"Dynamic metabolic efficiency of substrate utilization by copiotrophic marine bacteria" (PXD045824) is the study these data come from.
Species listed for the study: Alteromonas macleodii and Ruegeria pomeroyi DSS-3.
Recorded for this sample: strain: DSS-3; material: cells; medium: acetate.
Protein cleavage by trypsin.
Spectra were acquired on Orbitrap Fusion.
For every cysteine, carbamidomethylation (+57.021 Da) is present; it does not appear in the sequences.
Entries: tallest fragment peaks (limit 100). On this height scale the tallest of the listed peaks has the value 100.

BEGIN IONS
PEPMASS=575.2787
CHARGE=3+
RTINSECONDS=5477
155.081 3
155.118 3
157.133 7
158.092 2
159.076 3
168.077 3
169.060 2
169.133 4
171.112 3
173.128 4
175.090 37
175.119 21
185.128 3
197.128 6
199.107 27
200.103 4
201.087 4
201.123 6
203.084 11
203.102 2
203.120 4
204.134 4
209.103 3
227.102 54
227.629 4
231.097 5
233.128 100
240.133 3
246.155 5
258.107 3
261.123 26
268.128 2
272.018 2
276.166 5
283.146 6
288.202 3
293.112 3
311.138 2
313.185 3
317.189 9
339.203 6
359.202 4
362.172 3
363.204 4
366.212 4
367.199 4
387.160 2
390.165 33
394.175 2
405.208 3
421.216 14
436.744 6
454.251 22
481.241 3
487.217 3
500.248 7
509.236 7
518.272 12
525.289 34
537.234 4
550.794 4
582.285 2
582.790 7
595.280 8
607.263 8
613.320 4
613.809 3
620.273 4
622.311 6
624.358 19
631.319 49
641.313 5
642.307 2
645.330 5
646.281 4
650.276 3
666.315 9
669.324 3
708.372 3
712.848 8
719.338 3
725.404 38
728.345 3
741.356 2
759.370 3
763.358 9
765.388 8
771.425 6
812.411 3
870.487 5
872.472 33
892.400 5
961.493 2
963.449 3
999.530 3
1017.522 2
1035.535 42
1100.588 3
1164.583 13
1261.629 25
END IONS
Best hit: AMPYPEYFTVAHAAR
Confidence: 99%
Modifications: none
Molecular formula: C80H114N20O21S
Calculated monoisotopic mass: 1722.8188 Da
Explained intensity: 73%
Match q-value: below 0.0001
Observed mass: 1722.814 Da
Fragment matches:
158.092: y1-NH3+
171.112: int(VA)
173.128: int(TV-CO)
175.090: a2+
175.119: y1+
199.107: int(PE-CO)
201.123: int(TV)
203.084: b2+
209.103: int(AH)
227.102: int(PE)
227.629: y4++
233.128: int(PY-CO)
246.155: y2+
261.123: int(PY)
283.146: int(YF-CO)
293.112: int(EY)
311.138: int(YF)
317.189: y3+
363.204: y7++
390.165: int(YPE)
436.744: y8++
454.251: y4+
487.217: int(PYPE)
518.272: y9++
525.289: y5+
537.234: int(PEYF)
582.790: y10++
622.311: y11-H2O++
624.358: y6+
631.319: y11++
650.276: int(PYPEY)
708.372: y7-NH3+
712.848: y12++
725.404: y7+
872.472: y8+
1017.522: y9-H2O+
1035.535: y9+
1164.583: y10+
1261.629: y11+
Apparently also in the isolation window: LAQEVSMPVVAGYAER, 3+, precursor 573.96. Ions: b2+ 185.128, b3+ 313.185, y5+ 595.280, y6+ 666.315, b7+ 759.370, y7+ 765.388